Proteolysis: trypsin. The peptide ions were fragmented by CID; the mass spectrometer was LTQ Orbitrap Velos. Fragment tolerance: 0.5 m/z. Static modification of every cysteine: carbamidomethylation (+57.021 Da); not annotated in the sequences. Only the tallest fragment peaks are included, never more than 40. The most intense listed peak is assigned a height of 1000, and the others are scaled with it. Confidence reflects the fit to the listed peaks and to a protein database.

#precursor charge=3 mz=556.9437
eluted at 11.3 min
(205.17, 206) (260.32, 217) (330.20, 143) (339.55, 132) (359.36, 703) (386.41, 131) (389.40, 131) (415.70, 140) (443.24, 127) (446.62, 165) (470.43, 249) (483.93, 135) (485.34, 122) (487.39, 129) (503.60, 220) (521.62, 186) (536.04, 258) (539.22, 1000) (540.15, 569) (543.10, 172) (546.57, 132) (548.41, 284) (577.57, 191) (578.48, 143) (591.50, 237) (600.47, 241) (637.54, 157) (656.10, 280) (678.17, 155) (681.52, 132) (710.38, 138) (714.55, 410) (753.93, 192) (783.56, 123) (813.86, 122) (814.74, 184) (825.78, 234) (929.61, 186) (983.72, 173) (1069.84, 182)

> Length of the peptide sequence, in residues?
Its length is 14 residues.

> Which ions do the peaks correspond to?
- 359.36: y3 +PDK
- 487.39: y4 +Q
- 600.47: y5 +I
- 714.55: y6 +N
- 546.57: y9^2+ +YDV
- 205.17: b2 +GF
- 656.10: b11^2+

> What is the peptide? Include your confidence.
1) GFVHHYDVNIQPDK (confidence 98%)